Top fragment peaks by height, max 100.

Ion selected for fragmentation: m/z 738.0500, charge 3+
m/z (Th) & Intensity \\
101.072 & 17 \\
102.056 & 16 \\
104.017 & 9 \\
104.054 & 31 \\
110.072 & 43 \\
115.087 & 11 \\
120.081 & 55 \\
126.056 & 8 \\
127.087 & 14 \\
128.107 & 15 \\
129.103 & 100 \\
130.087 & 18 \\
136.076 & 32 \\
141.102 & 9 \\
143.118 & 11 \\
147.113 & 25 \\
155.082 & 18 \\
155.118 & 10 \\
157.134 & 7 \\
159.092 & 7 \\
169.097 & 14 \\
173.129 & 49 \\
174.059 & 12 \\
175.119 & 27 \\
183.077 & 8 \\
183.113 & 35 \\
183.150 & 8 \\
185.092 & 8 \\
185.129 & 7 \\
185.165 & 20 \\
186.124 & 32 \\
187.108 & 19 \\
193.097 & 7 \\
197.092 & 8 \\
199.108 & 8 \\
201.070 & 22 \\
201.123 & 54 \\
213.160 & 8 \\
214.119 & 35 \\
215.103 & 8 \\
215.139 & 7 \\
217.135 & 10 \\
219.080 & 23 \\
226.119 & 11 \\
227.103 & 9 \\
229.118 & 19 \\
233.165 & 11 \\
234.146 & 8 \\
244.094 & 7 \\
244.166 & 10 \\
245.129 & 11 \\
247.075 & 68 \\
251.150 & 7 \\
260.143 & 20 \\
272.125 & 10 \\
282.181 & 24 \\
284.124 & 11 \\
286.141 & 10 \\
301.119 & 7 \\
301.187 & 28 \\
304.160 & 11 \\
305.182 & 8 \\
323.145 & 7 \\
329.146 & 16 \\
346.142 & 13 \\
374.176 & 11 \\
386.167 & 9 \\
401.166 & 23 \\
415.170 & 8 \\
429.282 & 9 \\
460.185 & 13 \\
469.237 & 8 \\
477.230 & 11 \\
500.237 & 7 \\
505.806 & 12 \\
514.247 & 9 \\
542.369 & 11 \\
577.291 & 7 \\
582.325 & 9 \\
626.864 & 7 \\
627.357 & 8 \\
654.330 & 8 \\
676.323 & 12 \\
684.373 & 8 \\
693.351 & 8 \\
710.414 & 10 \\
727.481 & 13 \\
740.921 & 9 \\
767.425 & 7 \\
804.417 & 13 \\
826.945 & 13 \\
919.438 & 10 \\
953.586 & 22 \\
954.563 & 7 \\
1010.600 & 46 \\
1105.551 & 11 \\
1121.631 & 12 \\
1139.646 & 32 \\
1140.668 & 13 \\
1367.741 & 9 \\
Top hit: MDVNVGDIDIEGPEGKLKGPK picked at isotope +1, 0.90
Mods: none
Chemical formula: C95H159N25O33S
Explained intensity: 38%
Protein match: Neuroblast differentiation-associated protein AHNAK (AHNAK, Q09666)
Protein's organism: Homo sapiens
Precursor neutral mass: 2211.128 Da (M+1 peak)
Peak annotations:
- 102.056: imm. E
- 104.054: imm. M
- 129.103: y1-H2O+
- 130.087: y1-NH3+
- 147.113: y1+
- 219.080: a2+
- 244.166: y2+
- 247.075: b2+
- 272.125: int. VGD
- 284.124: int. EGP
- 286.141: int. GDI
- 301.187: y3+
- 329.146: int. DVN
- 346.142: b3+
- 386.167: int. NVGD
- 401.166: int. GDID
- 429.282: y4+
- 460.185: b4+
- 505.806: y10++
- 542.369: y5+
- 626.864: y12++
- 684.373: y13++
- 727.481: y7+
- 740.921: y14++
- 826.945: y16++
- 953.586: y9+
- 1010.600: y10+
- 1121.631: y11-H2O+
- 1139.646: y11+
- 1367.741: y13+

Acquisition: The biological material was derived from Homo sapiens. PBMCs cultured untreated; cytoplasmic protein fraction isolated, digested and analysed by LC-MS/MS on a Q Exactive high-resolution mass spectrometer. The peptides result from digestion with trypsin. MS/MS fragmentation: HCD.